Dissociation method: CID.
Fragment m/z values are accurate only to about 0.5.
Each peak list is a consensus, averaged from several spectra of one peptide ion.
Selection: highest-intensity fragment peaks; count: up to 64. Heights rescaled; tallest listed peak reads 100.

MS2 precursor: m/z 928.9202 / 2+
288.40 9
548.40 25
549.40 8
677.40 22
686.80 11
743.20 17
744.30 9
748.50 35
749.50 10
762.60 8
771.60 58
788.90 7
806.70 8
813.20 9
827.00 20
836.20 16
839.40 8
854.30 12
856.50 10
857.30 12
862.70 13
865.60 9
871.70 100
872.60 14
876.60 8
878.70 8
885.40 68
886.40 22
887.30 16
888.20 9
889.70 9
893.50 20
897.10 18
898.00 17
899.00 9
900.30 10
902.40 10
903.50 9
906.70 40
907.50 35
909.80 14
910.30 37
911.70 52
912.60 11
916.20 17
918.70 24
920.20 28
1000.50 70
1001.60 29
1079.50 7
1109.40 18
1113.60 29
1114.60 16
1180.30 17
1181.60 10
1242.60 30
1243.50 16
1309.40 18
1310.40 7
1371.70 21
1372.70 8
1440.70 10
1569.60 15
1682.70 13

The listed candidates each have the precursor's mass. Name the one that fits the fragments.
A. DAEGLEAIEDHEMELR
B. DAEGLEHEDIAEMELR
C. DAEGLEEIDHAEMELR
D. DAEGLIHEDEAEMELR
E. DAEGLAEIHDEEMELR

Option: C; peptide: DAEGLEEIDHAEMELR. Count the b and y ions that match: 15 for A, 17 for B, 22 for C, 17 for D and 15 for E.

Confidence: near certain, 99%
Ions assigned: 288.40 -> y_2+; 548.40 -> y_4+; 549.40 -> y_4+ M+1; 677.40 -> y_5+; 743.20 -> y_12++; 748.50 -> y_6+; 749.50 -> y_6+ M+1; 762.60 -> y_13-H2O++; 771.60 -> y_13++; 836.20 -> y_14++; 839.40 -> b_8-H2O+; 857.30 -> b_8+; 871.70 -> y_15++; 885.40 -> y_7+; 886.40 -> y_7+ M+1; 920.20 -> parent-H2O++; 1000.50 -> y_8+; 1001.60 -> y_8+ M+1; 1109.40 -> b_10+; 1113.60 -> y_9+; 1114.60 -> y_9+ M+1; 1242.60 -> y_10+; 1243.50 -> y_10+ M+1; 1371.70 -> y_11+; 1372.70 -> y_11+ M+1; 1440.70 -> b_13+; 1569.60 -> b_14+; 1682.70 -> b_15+